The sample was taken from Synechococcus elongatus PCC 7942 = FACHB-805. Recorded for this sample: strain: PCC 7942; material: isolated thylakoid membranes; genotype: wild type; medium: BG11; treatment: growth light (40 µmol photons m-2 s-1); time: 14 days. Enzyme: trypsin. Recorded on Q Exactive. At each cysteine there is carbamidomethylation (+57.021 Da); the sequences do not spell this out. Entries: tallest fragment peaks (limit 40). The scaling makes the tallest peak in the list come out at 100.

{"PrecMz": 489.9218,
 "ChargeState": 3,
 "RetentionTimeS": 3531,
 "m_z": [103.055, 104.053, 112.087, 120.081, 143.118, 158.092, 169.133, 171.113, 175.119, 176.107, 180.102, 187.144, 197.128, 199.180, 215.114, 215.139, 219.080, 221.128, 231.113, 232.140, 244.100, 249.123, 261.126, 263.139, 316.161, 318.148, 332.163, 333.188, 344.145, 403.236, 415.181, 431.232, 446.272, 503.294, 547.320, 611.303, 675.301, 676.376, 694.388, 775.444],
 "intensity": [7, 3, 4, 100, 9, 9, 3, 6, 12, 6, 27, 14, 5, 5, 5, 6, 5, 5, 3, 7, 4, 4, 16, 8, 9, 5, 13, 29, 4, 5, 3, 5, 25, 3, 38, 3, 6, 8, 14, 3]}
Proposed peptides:
1) LM(ox)AVEDVFTITGR (confidence 0.99)
Modified residues: oxidation on M2
Elemental formula: C64H106N16O21S
Theoretical neutral mass: 1466.7439 Da
Precursor error: -0.2 ppm
Share of listed intensity explained: 86%
Cleavages seen: 10 of 12
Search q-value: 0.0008
Species: Synechococcus elongatus
Measured neutral mass: 1466.744 Da
Peak assignments: 104.053 -> M immonium, 112.087 -> R-NH3 immonium, 120.081 -> F immonium, 143.118 -> int(AV-CO), 158.092 -> y_1-NH3, 171.113 -> int(AV), 175.119 -> y_1, 187.144 -> int(TI-CO), 197.128 -> b_2-CH4SO, 215.114 -> y_2-NH3, 215.139 -> int(TI), 219.080 -> int(M(ox)A), 221.128 -> int(FT-CO), 231.113 -> int(FT-H2O), 232.140 -> y_2, 249.123 -> int(FT), 261.126 -> b_2, 316.161 -> y_3-NH3, 318.148 -> int(M(ox)AV), 332.163 -> b_3, 333.188 -> y_3, 344.145 -> int(VED), 403.236 -> a_4, 415.181 -> int(AVED), 431.232 -> b_4, 446.272 -> y_4, 547.320 -> y_5, 611.303 -> b_6-CH4SO, 675.301 -> b_6, 676.376 -> y_6-H2O, 694.388 -> y_6, 775.444 -> y_7-H2O